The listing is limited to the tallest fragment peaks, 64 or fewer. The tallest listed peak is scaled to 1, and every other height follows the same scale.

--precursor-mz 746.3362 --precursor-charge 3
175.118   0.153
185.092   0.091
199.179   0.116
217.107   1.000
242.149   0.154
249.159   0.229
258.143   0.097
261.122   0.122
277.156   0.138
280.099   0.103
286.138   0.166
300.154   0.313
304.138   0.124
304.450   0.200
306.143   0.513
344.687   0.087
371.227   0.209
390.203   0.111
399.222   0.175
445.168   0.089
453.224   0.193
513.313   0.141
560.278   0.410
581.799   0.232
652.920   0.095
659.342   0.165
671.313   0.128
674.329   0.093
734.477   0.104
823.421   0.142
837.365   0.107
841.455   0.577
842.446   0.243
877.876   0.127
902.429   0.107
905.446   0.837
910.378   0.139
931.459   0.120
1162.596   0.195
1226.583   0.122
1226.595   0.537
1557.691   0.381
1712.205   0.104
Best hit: AAYLNM[Oxidation]SEDPSHPSM[Oxidation]ALNTR - fairly confident
Modified residues: oxidation on M6 and oxidation on M15 | Molecular formula: C92H145N27O34S2 | Calculated mass: 2235.9889 Da | Mass error: -0.9 ppm | Share of listed intensity explained: 38% | Cleavages seen: 7 of 19 | Protein match: Chromodomain-helicase-DNA-binding protein 4 (CHD4, Q14839) | Residues: 1802-1821 | Taxon: Homo sapiens
Ions assigned: y1 (175.118); b3 (306.143); y3 (390.203); y8^2 (453.224); y12^2 (671.313); y8-CH4SO (841.455); y8 (905.446); y11-CH4SO (1162.596); y11 (1226.595); y14 (1557.691)

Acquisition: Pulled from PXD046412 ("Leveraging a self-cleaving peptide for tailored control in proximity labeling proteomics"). Source organism: Homo sapiens. The study tests a T2A self-cleaving peptide and a non-cleavable mutant as matched controls for TurboID proximity labeling, so that the protein of interest is present in both experimental and control setups. It is applied to find interactors of the glucocorticoid receptor and the SARS-CoV-2 nucleocapsid and NSP7 proteins in doxycycline-inducible human cells. The enzyme used for digestion was trypsin. Source instrument: Q Exactive HF. The peak lists were processed by MaxQuant, which moves fragments of known charge to their 1+ m/z.